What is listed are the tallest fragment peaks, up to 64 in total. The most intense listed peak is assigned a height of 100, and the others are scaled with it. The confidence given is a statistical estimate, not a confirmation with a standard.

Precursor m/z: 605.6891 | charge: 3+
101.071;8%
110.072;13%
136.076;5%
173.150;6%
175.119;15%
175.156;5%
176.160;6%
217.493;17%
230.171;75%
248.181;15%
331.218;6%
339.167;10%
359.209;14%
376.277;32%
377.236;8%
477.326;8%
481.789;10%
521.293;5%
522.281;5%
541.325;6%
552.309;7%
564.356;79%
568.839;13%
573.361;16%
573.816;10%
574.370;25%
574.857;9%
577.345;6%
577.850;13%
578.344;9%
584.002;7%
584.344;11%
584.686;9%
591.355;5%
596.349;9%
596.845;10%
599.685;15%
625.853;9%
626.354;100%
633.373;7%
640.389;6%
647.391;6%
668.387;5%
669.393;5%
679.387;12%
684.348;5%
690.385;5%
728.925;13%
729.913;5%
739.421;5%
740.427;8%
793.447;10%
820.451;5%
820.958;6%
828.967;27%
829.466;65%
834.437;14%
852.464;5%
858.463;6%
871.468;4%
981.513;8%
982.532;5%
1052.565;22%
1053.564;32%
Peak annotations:
y1: 376.277
y2: 477.326
y3: 564.356
y4: 679.387
y8++: 647.391
y9++: 728.925
b1: 359.209
b2: 522.281
b6++: 568.839
b7++: 626.354
a1: 331.218
p-H2O+++: 599.685
imm. Y: 136.076
whole tag: 230.171
Plausible peptides:
* [TMT6plex]-EYGSLK[TMT6plex]DSTK[TMT6plex]: 99%
Mods: a TMT 6/10/11-plex tag on the N-terminus, a TMT 6/10/11-plex tag on K6 and a TMT 6/10/11-plex tag on K10 | Theoretical neutral mass: 1814.0394 Da | Share of listed intensity explained: 42% | Bond coverage: 6 of 9 | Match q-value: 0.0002 | Protein: Secretogranin-3 (Scg3, P47868) | Position in protein: 382-391 | Taxon: Rattus norvegicus | Measured neutral mass: 1814.045 Da | Order taken from the database: G3-K6

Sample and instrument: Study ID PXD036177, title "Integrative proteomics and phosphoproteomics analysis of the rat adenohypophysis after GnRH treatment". The sample was prepared from Rattus norvegicus. Conditions of this sample: material: adenohypophysis; multiplexed conditions: negative control and GnRH (gonadorelin) treated. Digested with trypsin. Mass spectrometer: Q Exactive HF. Fragmentation method: HCD.